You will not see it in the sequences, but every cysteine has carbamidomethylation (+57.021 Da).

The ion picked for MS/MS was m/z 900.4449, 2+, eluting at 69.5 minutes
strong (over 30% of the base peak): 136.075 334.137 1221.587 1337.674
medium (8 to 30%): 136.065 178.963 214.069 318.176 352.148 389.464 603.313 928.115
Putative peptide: STYLNTEQFIDAVNGK
Estimated probability: 0.90
Calculated monoisotopic mass: 1798.8737 Da; Precursor mass error: +0.8 ppm; Explained intensity: 66%; Protein match: Isocitrate dehydrogenase [NADP] (GSPATT00005218001, A0BPK2); Residues: 399-414; Measured neutral mass: 1798.875 Da; Order taken from the database: S1-Y3, L4-N5, T6-I10, D11-V13, N14-K16
Assignments: {"318.176": "y3", "603.313": "y6", "1221.587": "y11", "352.148": "b3", "334.137": "b3-H2O", "136.075": "immonium Y"}

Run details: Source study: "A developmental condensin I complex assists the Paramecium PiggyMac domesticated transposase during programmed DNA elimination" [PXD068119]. Sample organism: Paramecium tetraurelia. Digestion was done with trypsin. Spectra from timsTOF Pro 2.